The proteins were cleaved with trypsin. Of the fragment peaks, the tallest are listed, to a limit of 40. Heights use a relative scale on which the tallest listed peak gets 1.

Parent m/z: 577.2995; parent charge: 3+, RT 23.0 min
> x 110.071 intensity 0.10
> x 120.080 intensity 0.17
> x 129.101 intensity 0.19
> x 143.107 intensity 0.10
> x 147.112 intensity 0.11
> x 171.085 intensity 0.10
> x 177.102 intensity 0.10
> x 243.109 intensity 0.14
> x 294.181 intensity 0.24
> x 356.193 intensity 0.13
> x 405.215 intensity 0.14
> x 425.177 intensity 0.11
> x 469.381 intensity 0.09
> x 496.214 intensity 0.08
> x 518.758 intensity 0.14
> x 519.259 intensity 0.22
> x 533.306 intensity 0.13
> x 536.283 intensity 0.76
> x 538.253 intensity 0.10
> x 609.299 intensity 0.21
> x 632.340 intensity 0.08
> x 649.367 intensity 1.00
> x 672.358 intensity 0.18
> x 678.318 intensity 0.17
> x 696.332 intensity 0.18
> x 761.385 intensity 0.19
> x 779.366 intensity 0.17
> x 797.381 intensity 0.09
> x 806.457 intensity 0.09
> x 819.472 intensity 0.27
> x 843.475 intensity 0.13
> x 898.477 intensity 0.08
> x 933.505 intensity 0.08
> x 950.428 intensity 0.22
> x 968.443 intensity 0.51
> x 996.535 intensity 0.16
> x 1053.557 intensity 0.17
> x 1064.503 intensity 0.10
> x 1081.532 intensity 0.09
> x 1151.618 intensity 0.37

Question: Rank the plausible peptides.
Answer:
1) IATHDASTNGLINQFK (confidence 99%)

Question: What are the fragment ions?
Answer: 110.071 (imm H), 120.080 (imm F), 129.101 (y1-H2O), 147.112 (y1), 243.109 (internal NQ), 294.181 (y2), 356.193 (internal INQ), 405.215 (y3-NH3), 425.177 (internal ATHD), 519.259 (y4-NH3), 536.283 (y4), 609.299 (b6), 632.340 (y5-NH3), 649.367 (y5), 678.318 (b7-H2O), 696.332 (b7), 779.366 (b8-H2O), 797.381 (b8), 819.472 (y7), 950.428 (b10-H2O), 968.443 (b10), 1064.503 (b11-NH3), 1081.532 (b11)

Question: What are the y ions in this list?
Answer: y1, y2, y4, y5 and y7.

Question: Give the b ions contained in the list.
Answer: b6, b7, b8, b10 and b11.